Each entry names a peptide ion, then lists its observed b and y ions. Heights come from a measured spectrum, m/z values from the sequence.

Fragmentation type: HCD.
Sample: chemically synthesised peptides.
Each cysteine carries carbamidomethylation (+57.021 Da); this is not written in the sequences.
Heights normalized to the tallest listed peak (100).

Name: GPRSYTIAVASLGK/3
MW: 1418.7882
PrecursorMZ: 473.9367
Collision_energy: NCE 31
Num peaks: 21
147.113 15 y1
155.081 1 b2
204.134 32 y2
287.682 5 y6^2
317.218 20 y3
323.200 2 y7^2
331.666 9 b6^2
388.208 5 b7^2
398.215 2 b4
404.250 39 y4
423.727 6 b8^2
473.261 3 b9^2
475.287 100 y5
561.278 10 b5
574.356 76 y6
645.393 96 y7
662.326 82 b6
758.477 10 y8
775.410 31 b7
846.447 31 b8
945.515 1 b9

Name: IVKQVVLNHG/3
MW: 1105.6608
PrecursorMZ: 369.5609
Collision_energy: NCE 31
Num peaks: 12
213.098 100 y2
213.160 16 b2
220.616 5 y4^2
327.141 48 y3
440.225 70 y4
447.761 21 y8^2
469.313 29 b4
497.296 9 y9^2
539.294 36 y5
568.382 18 b5
638.362 29 y6
766.421 23 y7

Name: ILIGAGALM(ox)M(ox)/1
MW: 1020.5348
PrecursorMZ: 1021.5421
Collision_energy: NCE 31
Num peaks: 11
227.175 18 b2
313.089 100 y2
426.173 53 y3
497.210 8 y4
554.231 25 y5
596.377 59 b7
625.268 14 y6
682.290 32 y7
709.461 10 b8
795.374 17 y8
908.458 10 y9

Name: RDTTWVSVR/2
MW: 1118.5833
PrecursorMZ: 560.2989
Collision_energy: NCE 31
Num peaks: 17
175.119 100 y1
272.135 26 b2
274.187 8 y2
361.219 12 y3
373.183 6 b3
380.193 7 b6^2
423.709 7 b7^2
460.288 6 y4
474.231 5 b4
646.367 7 y5
660.310 14 b5
747.415 8 y6
759.378 28 b6
846.410 20 b7
848.462 32 y7
945.479 30 b8
963.489 25 y8

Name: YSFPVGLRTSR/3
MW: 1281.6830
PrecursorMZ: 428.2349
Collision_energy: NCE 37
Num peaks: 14
175.119 28 y1
251.103 7 b2
262.151 2 y2
316.696 2 y5^2
345.206 12 y6^2
363.199 8 y3
394.741 15 y7^2
443.267 100 y8^2
516.801 28 y9^2
560.317 35 y10^2
632.384 3 y5
689.405 6 y6
788.474 3 y7
885.526 5 y8

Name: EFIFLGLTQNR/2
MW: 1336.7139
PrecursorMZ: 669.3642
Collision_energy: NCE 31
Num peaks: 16
175.119 4 y1
277.118 43 b2
289.162 3 y2
390.202 23 b3
401.233 1 y7^2
417.220 5 y3
474.767 1 y8^2
518.268 19 y4
537.271 8 b4
631.352 11 y5
650.355 1 b5
688.374 100 y6
707.376 1 b6
801.458 47 y7
948.526 62 y8
1061.610 14 y9

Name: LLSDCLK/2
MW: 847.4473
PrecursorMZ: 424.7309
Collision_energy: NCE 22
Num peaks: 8
227.175 23 b2
260.197 1 y2
314.207 1 b3
368.189 2 y6^2
420.228 5 y3
535.254 5 y4
622.286 100 y5
735.371 15 y6

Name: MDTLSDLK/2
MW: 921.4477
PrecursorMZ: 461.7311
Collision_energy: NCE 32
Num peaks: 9
147.113 24 y1
247.075 42 b2
260.197 65 y2
348.122 13 b3
375.224 12 y3
462.256 100 y4
575.340 23 y5
676.388 66 y6
791.415 73 y7

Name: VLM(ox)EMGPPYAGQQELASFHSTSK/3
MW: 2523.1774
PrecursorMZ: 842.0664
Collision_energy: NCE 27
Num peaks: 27
147.113 5 y1
213.160 11 b2
360.195 14 b3
422.225 6 y4
489.238 18 b4
559.283 6 y5
620.278 10 b5
677.300 10 b6
706.352 6 y6
710.347 6 y13^2
793.384 11 y7
827.397 5 y15^2
864.421 17 y8
871.405 4 b8
875.923 13 y16^2
924.450 99 y17^2
952.961 100 y18^2
977.505 9 y9
1018.481 25 y19^2
1034.469 7 b9
1083.002 28 y20^2
1105.506 4 b10
1106.548 13 y10
1156.520 9 y21^2
1234.606 5 y11
1419.686 6 y13
1490.723 5 y14

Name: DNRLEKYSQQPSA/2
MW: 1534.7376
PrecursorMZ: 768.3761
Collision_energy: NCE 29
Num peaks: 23
177.087 12 y2
230.077 1 b2
274.140 100 y3
386.178 6 b3
402.198 8 y4
499.262 5 b4
503.751 1 b8^2
567.781 5 b9^2
617.289 3 y6
628.305 22 b5
631.810 23 b10^2
680.336 11 b11^2
710.863 33 y12^2
723.852 10 b12^2
756.400 12 b6
780.352 3 y7
908.447 3 y8
919.463 10 b7
1006.495 4 b8
1037.490 1 y9
1134.554 13 b9
1150.574 1 y10
1262.612 39 b10